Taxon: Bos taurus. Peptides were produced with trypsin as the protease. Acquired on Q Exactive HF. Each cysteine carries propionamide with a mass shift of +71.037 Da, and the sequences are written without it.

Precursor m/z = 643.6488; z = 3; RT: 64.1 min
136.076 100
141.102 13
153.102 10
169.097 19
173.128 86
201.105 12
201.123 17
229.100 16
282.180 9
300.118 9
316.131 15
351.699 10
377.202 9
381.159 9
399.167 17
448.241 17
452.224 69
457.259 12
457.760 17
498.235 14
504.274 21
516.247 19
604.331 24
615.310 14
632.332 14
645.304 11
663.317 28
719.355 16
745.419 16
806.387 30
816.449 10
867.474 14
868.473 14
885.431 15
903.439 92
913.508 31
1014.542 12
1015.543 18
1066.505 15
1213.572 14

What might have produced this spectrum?
SIPMSTVFYPSDGVATEK
How sure: confident, 99%

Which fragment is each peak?
- 136.076: Y immonium
- 173.128: a2
- 201.105: int. PM-CO
- 201.123: b2
- 229.100: int. PM
- 300.118: int. PSD
- 316.131: int. PMS
- 377.202: y3
- 448.241: y4
- 452.224: y9++
- 498.235: b5-H2O
- 516.247: b5
- 604.331: y6
- 663.317: int. PMSTVF
- 719.355: y7
- 806.387: y8
- 885.431: y9-H2O
- 903.439: y9
- 1066.505: y10
- 1213.572: y11

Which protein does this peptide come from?
Transketolase (TKT, Q6B855), residues 439 to 456.

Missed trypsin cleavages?
Missed cleavages: none.

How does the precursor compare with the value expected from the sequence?
The theoretical value, m/z 643.6485, yields a relative error of +0.4 ppm.